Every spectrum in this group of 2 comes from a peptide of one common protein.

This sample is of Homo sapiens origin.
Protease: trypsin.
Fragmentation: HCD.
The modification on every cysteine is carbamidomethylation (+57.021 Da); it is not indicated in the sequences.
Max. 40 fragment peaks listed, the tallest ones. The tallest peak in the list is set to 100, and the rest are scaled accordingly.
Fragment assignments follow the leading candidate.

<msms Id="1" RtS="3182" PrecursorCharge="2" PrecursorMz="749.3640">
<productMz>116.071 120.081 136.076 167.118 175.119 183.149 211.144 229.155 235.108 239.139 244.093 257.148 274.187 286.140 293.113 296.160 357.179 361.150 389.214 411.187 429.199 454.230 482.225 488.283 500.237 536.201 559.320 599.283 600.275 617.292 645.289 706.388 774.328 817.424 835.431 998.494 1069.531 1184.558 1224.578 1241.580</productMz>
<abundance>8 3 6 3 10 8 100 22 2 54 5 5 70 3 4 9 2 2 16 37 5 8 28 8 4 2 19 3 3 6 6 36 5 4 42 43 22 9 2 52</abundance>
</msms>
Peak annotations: 175.12 [y1] | 274.19 [y2] | 389.21 [y3] | 488.28 [y4] | 559.32 [y5] | 706.39 [y6] | 835.43 [y7] | 998.49 [y8] | 1069.53 [y9] | 1184.56 [y10] | 1241.58 [y11] | 257.15 [b2] | 429.20 [b4] | 500.24 [b5] | 817.42 [y7-H2O] | 239.14 [b2-H2O] | 296.16 [b3-H2O] | 411.19 [b4-H2O] | 482.23 [b5-H2O] | 645.29 [b6-H2O] | 774.33 [b7-H2O] | 116.07 [a1] | 229.16 [a2] | 235.11 [internal AY] | 244.09 [internal GDA] | 286.14 [internal LGD] | 293.11 [internal YE] | 357.18 [internal LGDA] | 120.08 [immonium F] | 136.08 [immonium Y]
Candidate peptides:
* [Acetyl]-TLGDAYEFAVDVR (prob. 99%)

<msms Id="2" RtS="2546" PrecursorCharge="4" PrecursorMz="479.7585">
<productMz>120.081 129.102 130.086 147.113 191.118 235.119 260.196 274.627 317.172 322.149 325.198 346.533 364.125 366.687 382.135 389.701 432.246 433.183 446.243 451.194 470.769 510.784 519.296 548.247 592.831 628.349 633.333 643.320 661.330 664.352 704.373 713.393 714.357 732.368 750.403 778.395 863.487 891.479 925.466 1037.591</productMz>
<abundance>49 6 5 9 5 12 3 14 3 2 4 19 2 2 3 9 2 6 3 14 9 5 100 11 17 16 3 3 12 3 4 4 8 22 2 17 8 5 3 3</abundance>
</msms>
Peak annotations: 147.11 [y1] | 260.20 [y2] | 713.39 [y8] | 470.77 [y10^2] | 1037.59 [y11] | 519.30 [y11^2] | 346.53 [y11^3] | 592.83 [y12^2] | 628.35 [y13^2] | 235.12 [b2] | 322.15 [b3] | 451.19 [b4] | 548.25 [b5] | 274.63 [b5^2] | 661.33 [b6] | 732.37 [b7] | 366.69 [b7^2] | 129.10 [y1-H2O] | 130.09 [y1-NH3] | 510.78 [y11-NH3^2] | 433.18 [b4-H2O] | 643.32 [b6-H2O] | 714.36 [b7-H2O] | 633.33 [a6] | 704.37 [a7] | 325.20 [internal PAR] | 120.08 [immonium F]
Candidate peptides:
* PHSEPLAFPARPGGAGNIK (prob. 99%)

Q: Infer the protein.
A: Heat shock protein beta-7 (HSPB7, Q9UBY9).

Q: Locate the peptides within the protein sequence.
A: PHSEPLAFPARPGGAGNIK (58-76), TLGDAYEFAVDVR (77-89).

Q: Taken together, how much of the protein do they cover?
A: 32 of 170 amino acid residues (19%).